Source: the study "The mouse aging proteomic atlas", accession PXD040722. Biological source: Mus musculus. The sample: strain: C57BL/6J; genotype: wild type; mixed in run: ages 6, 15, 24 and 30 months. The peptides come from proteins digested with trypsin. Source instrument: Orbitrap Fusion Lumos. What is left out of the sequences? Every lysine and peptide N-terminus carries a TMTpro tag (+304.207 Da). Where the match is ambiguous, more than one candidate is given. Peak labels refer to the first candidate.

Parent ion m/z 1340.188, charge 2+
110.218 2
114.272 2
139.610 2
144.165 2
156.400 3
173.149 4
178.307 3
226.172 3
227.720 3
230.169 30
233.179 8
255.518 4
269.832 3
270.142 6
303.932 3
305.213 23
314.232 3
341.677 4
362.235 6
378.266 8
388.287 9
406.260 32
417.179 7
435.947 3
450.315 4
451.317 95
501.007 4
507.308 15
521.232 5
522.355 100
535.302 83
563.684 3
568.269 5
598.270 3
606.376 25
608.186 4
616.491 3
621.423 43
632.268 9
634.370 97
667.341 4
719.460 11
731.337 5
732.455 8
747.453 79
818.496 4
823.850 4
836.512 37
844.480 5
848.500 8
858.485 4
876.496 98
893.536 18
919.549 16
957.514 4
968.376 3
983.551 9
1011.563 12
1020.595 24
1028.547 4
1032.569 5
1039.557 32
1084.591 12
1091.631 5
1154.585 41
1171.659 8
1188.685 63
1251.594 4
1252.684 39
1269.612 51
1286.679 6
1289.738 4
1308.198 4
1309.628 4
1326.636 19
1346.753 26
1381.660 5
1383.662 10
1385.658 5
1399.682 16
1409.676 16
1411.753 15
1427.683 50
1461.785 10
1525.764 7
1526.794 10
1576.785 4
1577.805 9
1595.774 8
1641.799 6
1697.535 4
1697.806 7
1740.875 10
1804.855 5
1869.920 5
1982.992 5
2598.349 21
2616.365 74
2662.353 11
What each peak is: 522.355 (y2); 876.496 (b5); 634.370 (b3); 451.317 (y1); 535.302 (b2); 747.453 (b4); 1188.685 (y9-64); 1269.612 (b8); 1427.683 (b10); 621.423 (y3); 1154.585 (b7); 1252.684 (y9); 836.512 (y5); 1039.557 (b6); 406.260 (b1); 1346.753 (y11-64); 606.376 (a3); 1020.595 (y7-64); 305.213 (whole tag); 1326.636 (b9); 1399.682 (a10); 1409.676 (b10-18); 919.549 (y6-64); 507.308 (a2); 1084.591 (y7); 1011.563 (a6); 719.460 (a4); 1461.785 (y12-64); 983.551 (y6); 632.268 (int(PATM(ox)SQ)); 732.455 (y4-17); 378.266 (a1); 1595.774 (b12); 848.500 (a5); 417.179 (int(PATM(ox))); 270.142 (int(TPA)); 1091.631 (y8-64); 818.496 (y5-18); 858.485 (b5-18); 1251.594 (b8-18); 1289.738 (y10-64)
Ranking: {"TEVLEYDDGTPATM(ox)SQVAK": "99%"}
PTMs: oxidation on M14
Molecular formula: C103[13C]14H189N23[15N]4O41S
Calculated mass: 2678.3606 Da
Matched intensity: 75%
Backbone bonds with an ion: 16 of 18
Termini: one end was not made by the enzyme